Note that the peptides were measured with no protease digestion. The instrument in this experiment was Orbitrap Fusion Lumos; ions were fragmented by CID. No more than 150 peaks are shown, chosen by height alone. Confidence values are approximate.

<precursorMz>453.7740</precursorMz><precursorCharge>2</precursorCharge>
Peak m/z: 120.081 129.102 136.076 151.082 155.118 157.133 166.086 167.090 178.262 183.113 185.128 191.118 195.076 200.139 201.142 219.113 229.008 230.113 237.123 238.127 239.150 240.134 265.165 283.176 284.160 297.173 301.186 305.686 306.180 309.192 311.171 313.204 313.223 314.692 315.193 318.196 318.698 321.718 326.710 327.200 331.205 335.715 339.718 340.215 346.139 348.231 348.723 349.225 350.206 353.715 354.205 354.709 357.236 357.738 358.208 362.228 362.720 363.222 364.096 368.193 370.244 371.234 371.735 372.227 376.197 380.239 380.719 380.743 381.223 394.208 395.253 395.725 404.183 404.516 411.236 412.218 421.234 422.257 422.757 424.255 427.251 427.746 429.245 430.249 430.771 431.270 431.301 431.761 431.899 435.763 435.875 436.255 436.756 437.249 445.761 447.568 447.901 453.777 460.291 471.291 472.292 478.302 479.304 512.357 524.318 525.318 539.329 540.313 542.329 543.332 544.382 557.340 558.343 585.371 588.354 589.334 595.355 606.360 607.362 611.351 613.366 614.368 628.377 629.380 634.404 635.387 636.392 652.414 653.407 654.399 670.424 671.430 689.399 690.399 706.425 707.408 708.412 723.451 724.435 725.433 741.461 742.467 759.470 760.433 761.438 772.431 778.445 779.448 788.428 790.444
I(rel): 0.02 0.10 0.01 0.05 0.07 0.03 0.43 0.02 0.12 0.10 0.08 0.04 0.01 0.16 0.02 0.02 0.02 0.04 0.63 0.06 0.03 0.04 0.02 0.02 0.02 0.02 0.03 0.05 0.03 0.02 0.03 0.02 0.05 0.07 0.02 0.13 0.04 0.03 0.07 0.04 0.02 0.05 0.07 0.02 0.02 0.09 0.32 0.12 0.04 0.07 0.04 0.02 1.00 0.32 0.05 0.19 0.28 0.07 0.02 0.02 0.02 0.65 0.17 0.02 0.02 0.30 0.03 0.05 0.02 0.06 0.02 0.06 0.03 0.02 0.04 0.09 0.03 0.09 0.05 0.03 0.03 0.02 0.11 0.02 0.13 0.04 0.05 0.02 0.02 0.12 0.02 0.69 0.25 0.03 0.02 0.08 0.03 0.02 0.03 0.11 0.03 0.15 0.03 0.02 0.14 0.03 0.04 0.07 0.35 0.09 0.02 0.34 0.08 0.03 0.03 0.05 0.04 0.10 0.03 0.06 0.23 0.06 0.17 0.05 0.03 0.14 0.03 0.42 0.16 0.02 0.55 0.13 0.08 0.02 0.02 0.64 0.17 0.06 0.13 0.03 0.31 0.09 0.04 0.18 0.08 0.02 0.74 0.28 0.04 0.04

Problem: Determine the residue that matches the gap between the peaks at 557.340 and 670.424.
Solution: The distance between the peaks is 113.084, which fits the residue mass of leucine or isoleucine (L/I), 113.084.

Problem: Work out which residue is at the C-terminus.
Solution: Phenylalanine, i.e. F.

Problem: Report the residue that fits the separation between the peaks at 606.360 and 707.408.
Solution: The spacing comes out at 101.048. That corresponds to threonine (T), residue mass 101.048.

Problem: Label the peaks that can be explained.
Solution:
  166.09 y1 +F
  237.12 y2 +A
  350.21 y3 +I
  478.30 y4 +K
  606.36 y5 +Q
  707.41 y6 +T
  354.21 y6++
  778.45 y7 +A
  200.14 b2 +KA
  301.19 b3 +T
  429.25 b4 +Q
  557.34 b5 +K
  670.42 b6 +I
  335.72 b6++
  741.46 b7 +A
  371.23 b7++
  219.11 y2-H2O
  460.29 y4-H2O
  589.33 y5-NH3
  689.40 y6-H2O
  760.43 y7-H2O
  380.72 y7-H2O++
  183.11 b2-NH3
  283.18 b3-H2O
  284.16 b3-NH3
  411.24 b4-H2O
  412.22 b4-NH3
  539.33 b5-H2O
  540.31 b5-NH3
  652.41 b6-H2O
  326.71 b6-H2O++
  327.20 b6-NH3++
  723.45 b7-H2O
  724.44 b7-NH3
  362.23 b7-H2O++
  362.72 b7-NH3++
  453.78 parent++
  157.13 internal IA-CO
  185.13 internal IA
  230.11 internal TQ
  313.22 internal KIA
  358.21 internal TQK
  370.24 internal QKI
  471.29 internal TQKI
  120.08 imm(F)
  167.09 y1 13C
  201.14 b2 13C
  238.13 y2 13C
  354.71 y6++ 13C
  363.22 b7-NH3++ 13C
  371.74 b7++ 13C
  381.22 y7-H2O++ 13C
  430.25 b4 13C
  472.29 internal TQKI 13C
  479.30 y4 13C
  558.34 b5 13C
  607.36 y5 13C
  671.43 b6 13C
  690.40 y6-H2O 13C
  708.41 y6 13C
  725.43 b7-NH3 13C
  742.47 b7 13C
  761.44 y7-H2O 13C
  779.45 y7 13C

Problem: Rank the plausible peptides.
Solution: KATQKIAF
Match confidence: near certain, 99%

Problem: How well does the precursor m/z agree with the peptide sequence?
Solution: Taking 453.7740 as the calculated m/z, the error equals 0.0 ppm.